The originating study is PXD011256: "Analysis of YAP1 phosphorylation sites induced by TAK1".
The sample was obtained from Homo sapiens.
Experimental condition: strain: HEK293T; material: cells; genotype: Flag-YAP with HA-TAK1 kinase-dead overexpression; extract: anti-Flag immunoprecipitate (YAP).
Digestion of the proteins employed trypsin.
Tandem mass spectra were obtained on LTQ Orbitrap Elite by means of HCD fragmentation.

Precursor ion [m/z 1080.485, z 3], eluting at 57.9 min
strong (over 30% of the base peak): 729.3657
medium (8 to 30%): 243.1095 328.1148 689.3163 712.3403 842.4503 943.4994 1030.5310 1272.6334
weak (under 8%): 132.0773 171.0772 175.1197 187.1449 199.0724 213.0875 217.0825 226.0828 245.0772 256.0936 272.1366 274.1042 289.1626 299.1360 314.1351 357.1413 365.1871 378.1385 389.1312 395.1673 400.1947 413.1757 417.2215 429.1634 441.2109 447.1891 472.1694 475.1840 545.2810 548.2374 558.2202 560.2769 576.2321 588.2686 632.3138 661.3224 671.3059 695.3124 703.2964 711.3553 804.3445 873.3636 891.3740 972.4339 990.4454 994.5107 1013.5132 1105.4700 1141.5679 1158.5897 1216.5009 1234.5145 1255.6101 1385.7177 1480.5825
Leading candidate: TPDDFLN(deam)SVDEMDTGDTINQSTLPSQQNR (confident, 98%)
Mods: deamidation on N7
Monoisotopic mass: 3238.4208 Da
Matched intensity: 91%
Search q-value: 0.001
Source protein: Transcriptional coactivator YAP1 (YAP1, P46937)
Order not shown by the fragments: T1-D3, M12-D13, T14-T17
Fragment assignments:
ion	m/z
y(6)	729.3657
y(9)	1030.5310
y(11)	1272.6334
y(7)	842.4503
y(8)	943.4994
y(6)-NH3	712.3403
int(NQ)	243.1095
b(6)	689.3163
int(PDD)	328.1148
b(4)	429.1634
b(5)	576.2321
b(6)-H2O	671.3059
y(10)	1158.5897
y(3)	417.2215
y(1)	175.1197
y(5)	632.3138
int(DTG)	274.1042
int(DT)	217.0825
y(6)++	365.1871
b(10)	1105.4700
int(PDDF)	475.1840
y(2)	289.1626
b(5)-H2O	558.2202
a(6)	661.3224
b(7)	804.3445
y(11)-NH3	1255.6101
b(11)	1234.5145
int(PDDFL)	588.2686
y(4)	545.2810
a(5)	548.2374
b(8)	891.3740
b(9)-H2O	972.4339
b(13)	1480.5825
int(DTG-H2O)	256.0936
y(6)-H2O	711.3553
b(8)-H2O	873.3636
int(DE)	245.0772
b(9)	990.4454
int(PSQQ)	441.2109
y(10)-NH3	1141.5679
int(PDDFLN(deam))	703.2964
int(PD)	213.0875
y(2)-NH3	272.1366
b(3)	314.1351
y(12)	1385.7177
int(DTGD)	389.1312
int(DT-H2O)	199.0724
b(11)-H2O	1216.5009
y(9)-NH3	1013.5132
y(3)-NH3	400.1947